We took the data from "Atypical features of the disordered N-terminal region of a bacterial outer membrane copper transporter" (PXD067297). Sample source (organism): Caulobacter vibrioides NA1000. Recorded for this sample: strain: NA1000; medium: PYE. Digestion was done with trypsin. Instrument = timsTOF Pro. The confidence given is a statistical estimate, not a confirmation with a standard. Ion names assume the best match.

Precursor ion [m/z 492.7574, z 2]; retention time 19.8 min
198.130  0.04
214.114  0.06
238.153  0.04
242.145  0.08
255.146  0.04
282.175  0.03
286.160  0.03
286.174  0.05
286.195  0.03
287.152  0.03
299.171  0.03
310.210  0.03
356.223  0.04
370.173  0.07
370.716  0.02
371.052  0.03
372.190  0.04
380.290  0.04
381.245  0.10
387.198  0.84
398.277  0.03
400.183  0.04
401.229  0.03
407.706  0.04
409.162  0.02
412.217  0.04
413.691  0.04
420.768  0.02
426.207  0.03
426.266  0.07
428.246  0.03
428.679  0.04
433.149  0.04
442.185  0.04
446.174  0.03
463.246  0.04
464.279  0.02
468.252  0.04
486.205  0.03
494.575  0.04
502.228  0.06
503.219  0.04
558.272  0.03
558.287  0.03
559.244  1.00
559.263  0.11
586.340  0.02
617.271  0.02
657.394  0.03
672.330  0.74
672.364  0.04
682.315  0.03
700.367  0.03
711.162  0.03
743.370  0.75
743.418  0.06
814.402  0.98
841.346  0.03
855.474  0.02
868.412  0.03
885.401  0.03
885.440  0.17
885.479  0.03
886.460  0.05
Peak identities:
mz,ion
242.145,b3
370.173,y3-NH3
372.190,y7^2+
387.198,y3
398.277,a5
407.706,y8^2+
426.266,b5
502.228,y4
559.244,y5
672.330,y6
743.370,y7
814.402,y8
868.412,y9-NH3
885.440,y9
Ranked matches:
1. VAAALGDPDR: 99%
Modified residues: none | Molecular formula: C41H69N13O15 | Monoisotopic mass: 983.5036 Da | Error: -3.4 ppm | Backbone bonds with an ion: 7 of 9 | Protein's organism: Caulobacter vibrioides | Neutral mass: 983.500 Da | Specificity: one end was not made by the enzyme | Stretches of unproven order: P8-R10